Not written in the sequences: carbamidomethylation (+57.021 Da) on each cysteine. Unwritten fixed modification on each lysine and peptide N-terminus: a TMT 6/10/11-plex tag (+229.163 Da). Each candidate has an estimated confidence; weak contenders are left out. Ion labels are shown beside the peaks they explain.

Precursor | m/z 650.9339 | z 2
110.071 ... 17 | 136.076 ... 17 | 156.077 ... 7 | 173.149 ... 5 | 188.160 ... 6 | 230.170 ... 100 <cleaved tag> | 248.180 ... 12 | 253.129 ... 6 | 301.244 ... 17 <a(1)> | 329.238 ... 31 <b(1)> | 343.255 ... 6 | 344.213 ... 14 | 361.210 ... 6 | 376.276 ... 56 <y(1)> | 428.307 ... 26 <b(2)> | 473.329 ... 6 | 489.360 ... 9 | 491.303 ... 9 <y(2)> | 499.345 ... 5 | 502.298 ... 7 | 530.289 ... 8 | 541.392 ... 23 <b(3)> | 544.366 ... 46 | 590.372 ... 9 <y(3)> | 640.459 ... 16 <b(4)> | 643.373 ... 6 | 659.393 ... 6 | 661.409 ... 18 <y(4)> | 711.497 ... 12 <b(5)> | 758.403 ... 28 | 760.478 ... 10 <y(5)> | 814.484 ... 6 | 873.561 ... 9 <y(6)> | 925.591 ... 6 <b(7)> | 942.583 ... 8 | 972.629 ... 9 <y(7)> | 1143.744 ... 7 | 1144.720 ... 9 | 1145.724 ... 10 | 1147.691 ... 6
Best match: VVLVAVDK [99%]
Monoisotopic mass: 1299.8532 Da | Intensity explained: 57% | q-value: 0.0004 | From protein: Complement C3 (C3, P01024) | Position in protein: 593-600 | Measured neutral mass: 1299.853 Da | Residues whose order the peaks leave open: none
Likely co-fragmented peptide: NWLDPAK/2 at m/z 651.38, with b(2) 530.289 | y(3) 544.366 | b(3) 643.373 | y(4) 659.393 | b(4) 758.403

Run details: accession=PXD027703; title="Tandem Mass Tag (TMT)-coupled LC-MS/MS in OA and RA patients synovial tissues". This sample is of Homo sapiens origin. The sample: run type: fraction series; material: synovial tissue; mixed groups: rheumatoid arthritis pools and osteoarthritis pools; extract: high pH reversed-phase peptide fraction. Protease: trypsin. MS2 spectra: HCD, acquired on Q Exactive.